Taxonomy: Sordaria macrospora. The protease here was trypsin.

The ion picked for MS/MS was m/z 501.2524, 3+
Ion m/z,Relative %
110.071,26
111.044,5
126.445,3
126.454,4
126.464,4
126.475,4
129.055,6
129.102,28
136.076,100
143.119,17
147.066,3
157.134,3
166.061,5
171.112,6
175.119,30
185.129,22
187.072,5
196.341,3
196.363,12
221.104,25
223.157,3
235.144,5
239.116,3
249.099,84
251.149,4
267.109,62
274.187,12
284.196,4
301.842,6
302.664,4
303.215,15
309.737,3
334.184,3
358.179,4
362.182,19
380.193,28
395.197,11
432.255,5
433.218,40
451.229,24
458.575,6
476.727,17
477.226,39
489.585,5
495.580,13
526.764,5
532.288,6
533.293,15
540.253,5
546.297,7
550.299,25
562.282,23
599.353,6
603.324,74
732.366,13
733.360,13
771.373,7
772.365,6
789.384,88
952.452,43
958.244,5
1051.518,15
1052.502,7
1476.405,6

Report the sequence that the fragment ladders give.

The neutral mass calculated from the precursor m/z 501.2524 and charge 3+ is 1500.735 Da.

y fragments, read from the C-terminus, starting with one water and one proton (19.018):
y1 175.119: +156.101 = R
y2 303.215: +128.096 = K
y3 432.255: +129.040 = E
y4 546.297: +114.042 = N
y5 603.324: +57.027 = G
y6 732.366: +129.042 = E
y7 789.384: +57.018 = G
y8 952.452: +163.068 = Y
y9 1051.518: +99.066 = V
Last y ion to whole peptide (MH+): 450.22 = a gap (residues unknown)

b series, N-terminal end first, starting from the mass of a proton (1.007):
b2 267.109: +266.102 = possibly E + H
b3 380.193: +113.084 = L/I
b4 451.229: +71.036 = A
b5 550.299: +99.070 = V

Putting the steps together: <gap 266.102>LAVYGEGNEKR. This is not a full sequence. L = Leu or Ile.

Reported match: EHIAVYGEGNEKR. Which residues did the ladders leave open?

- EH: calculated 266.102, observed 266.102
Its calculated mass is 1500.732 Da, and the precursor gives 1500.735.

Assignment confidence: 0.99
Peak identities:
* 110.071 = imm(H)
* 136.076 = imm(Y)
* 143.119 = AV-CO internal
* 157.134 = IA-CO internal
* 171.112 = AV internal
* 175.119 = y1
* 185.129 = IA internal
* 187.072 = GE internal
* 223.157 = HI-CO internal
* 239.116 = a2
* 249.099 = b2-H2O
* 251.149 = HI internal
* 267.109 = b2
* 284.196 = IAV internal
* 303.215 = y2
* 358.179 = y6-NH3++
* 362.182 = b3-H2O
* 380.193 = b3
* 395.197 = y7++
* 432.255 = y3
* 433.218 = b4-H2O
* 451.229 = b4
* 476.727 = y8++
* 495.580 = precursor-NH3+++
* 532.288 = b5-H2O
* 546.297 = y4
* 550.299 = b5
* 603.324 = y5
* 732.366 = y6
* 771.373 = y7-H2O
* 772.365 = y7-NH3
* 789.384 = y7
* 952.452 = y8
* 1051.518 = y9